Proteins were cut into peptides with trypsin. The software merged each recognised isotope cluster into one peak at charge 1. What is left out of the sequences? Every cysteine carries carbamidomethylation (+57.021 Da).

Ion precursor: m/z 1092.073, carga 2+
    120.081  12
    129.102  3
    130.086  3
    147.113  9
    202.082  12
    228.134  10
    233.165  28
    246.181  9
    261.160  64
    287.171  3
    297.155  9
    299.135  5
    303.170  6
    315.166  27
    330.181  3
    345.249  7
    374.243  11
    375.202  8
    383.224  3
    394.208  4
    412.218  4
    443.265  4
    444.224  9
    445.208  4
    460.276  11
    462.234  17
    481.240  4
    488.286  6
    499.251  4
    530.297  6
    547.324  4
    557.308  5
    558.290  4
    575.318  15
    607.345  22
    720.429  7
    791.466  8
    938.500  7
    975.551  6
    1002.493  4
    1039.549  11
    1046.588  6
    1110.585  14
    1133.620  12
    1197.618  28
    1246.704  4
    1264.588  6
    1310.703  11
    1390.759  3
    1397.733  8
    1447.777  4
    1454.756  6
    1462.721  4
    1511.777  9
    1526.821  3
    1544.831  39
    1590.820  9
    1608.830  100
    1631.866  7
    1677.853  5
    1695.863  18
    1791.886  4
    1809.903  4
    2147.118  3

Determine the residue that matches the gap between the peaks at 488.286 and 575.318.
The observed gap, 87.032, agrees with the residue mass of serine (S), 87.032.

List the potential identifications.
LFINSPGGSLSATM[Oxidation]AIFDVVK, very strong, 99%

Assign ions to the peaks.
147.113 (y(1)), 246.181 (y(2)), 345.249 (y(3)), 460.276 (y(4)), 607.345 (y(5)), 720.429 (y(6)), 791.466 (y(7)), 938.500 (y(8)), 1039.549 (y(9)), 1110.585 (y(10)), 1197.618 (y(11)), 1310.703 (y(12)), 1397.733 (y(13)), 1454.756 (y(14)), 1511.777 (y(15)), 1608.830 (y(16)), 1695.863 (y(17)), 1809.903 (y(18)), 261.160 (b(2)), 374.243 (b(3)), 488.286 (b(4)), 575.318 (b(5)), 129.102 (y(1)-H2O), 130.086 (y(1)-NH3), 975.551 (y(9)-CH4SO), 1046.588 (y(10)-CH4SO), 1133.620 (y(11)-CH4SO), 1246.704 (y(12)-CH4SO), 1390.759 (y(14)-CH4SO), 1447.777 (y(15)-CH4SO), 1544.831 (y(16)-CH4SO), 1590.820 (y(16)-H2O), 1631.866 (y(17)-CH4SO), 1677.853 (y(17)-H2O), 1791.886 (y(18)-H2O), 557.308 (b(5)-H2O), 558.290 (b(5)-NH3), 233.165 (a(2)), 547.324 (a(5)), 202.082 (int(NS)), 228.134 (int(IN)), 297.155 (int(INS-H2O)), 299.135 (int(NSP)), 315.166 (int(INS)), 375.202 (int(FIN)), 412.218 (int(INSP)), 462.234 (int(FINS)), 499.251 (int(PGGSLS)), 120.081 (imm F)